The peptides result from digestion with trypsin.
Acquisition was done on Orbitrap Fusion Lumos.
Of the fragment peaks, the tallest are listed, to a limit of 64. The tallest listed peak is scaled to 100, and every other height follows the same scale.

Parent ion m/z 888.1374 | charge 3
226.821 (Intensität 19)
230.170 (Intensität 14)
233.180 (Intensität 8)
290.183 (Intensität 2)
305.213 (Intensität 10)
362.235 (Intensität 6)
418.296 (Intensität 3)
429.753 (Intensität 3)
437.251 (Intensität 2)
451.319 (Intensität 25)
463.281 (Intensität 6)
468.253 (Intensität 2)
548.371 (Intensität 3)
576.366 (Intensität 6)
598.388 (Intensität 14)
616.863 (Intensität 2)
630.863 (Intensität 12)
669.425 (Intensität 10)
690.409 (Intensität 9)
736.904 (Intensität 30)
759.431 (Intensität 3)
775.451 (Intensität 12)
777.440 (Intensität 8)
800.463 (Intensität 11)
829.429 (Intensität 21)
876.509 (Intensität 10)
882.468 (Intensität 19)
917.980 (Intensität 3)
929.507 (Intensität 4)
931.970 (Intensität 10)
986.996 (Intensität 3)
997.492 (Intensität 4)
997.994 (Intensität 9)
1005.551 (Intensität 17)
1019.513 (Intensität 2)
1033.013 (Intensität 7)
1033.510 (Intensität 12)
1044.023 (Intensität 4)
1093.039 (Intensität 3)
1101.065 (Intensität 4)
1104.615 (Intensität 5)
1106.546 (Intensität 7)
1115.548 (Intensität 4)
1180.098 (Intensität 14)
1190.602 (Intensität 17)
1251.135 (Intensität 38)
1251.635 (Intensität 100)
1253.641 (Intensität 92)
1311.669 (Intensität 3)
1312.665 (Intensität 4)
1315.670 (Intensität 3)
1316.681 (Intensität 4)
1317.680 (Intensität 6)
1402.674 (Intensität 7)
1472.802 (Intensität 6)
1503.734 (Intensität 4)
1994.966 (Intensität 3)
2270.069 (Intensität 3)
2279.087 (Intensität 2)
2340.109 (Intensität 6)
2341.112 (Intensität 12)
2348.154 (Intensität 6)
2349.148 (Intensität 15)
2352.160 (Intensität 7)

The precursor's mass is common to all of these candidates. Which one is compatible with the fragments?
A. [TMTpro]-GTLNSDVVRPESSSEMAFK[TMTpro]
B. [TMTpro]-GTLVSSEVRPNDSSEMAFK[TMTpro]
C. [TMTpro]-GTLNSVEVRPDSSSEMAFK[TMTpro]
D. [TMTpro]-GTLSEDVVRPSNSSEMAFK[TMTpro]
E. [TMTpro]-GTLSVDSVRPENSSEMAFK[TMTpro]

Choice C ([TMTpro]-GTLNSVEVRPDSSSEMAFK[TMTpro]). Matching b and y ions: 19 for A, 13 for B, 25 for C, 13 for D and 13 for E.

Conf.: confident, 99%
Peak annotations: 736.904 [b11²⁺], 451.319 [y1], 829.429 [y12²⁺], 882.468 [precursor-NH3³⁺], 1190.602 [y8], 1005.551 [b7], 598.388 [y2], 630.863 [b9²⁺], 1033.510 [b17²⁺+i], 800.463 [y4], 931.970 [b15²⁺], 305.213 [whole tag], 876.509 [b6], 669.425 [y3], 690.409 [b4], 997.994 [b16²⁺+i], 777.440 [b5], 1402.674 [y10], 1106.546 [b18²⁺], 1033.013 [b17²⁺], 362.235 [b1], 463.281 [b2], 576.366 [b3], 1472.802 [b11], 1104.615 [b8], 997.492 [b16²⁺], 929.507 [y5], 1044.023 [y16²⁺], 548.371 [a3], 986.996 [y15²⁺], 759.431 [b5-H2O], 468.253 [int VRPD]